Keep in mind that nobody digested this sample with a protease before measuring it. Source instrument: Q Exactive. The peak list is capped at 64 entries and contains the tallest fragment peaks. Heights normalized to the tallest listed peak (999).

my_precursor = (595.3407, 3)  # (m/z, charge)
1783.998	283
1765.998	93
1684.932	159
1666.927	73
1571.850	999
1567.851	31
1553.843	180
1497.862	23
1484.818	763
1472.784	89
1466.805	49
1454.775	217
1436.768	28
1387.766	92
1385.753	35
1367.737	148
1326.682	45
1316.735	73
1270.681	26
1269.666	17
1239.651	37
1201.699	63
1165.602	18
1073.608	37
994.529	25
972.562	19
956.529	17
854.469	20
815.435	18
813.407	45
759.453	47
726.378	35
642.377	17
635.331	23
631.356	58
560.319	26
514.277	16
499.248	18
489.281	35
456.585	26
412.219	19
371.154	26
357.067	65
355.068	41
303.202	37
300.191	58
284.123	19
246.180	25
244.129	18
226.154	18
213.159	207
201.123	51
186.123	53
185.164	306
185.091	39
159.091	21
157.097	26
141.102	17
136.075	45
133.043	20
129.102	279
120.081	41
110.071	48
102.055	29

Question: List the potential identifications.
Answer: VLSPADKTNVKAAWGKV
Est. probability: 0.99

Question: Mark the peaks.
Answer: 157.097 is SP-CO internal, 159.091 is immonium W, 185.091 is SP internal, 185.164 is a2, 186.123 is GK internal, 201.123 is LS internal, 213.159 is b2, 244.129 is DK internal, 246.180 is y2, 284.123 is PAD internal, 300.191 is b3, 303.202 is y3, 371.154 is SPAD internal, 412.219 is PADK internal, 489.281 is y4, 560.319 is y5, 631.356 is y6, 759.453 is y7, 972.562 is y9, 1073.608 is y10, 1201.699 is y11, 1316.735 is y12, 1387.766 is y13, 1466.805 is y14-H2O, 1484.818 is y14, 1553.843 is y15-H2O, 1571.850 is y15, 1666.927 is b16, 1684.932 is y16, 1783.998 is precursor

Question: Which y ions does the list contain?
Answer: y2, y3, y4, y5, y6, y7, y9, y10, y11, y12, y13, y14, y15 and y16.

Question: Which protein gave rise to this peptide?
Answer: Hemoglobin subunit alpha (HBA1, P69905), residues 2 to 18.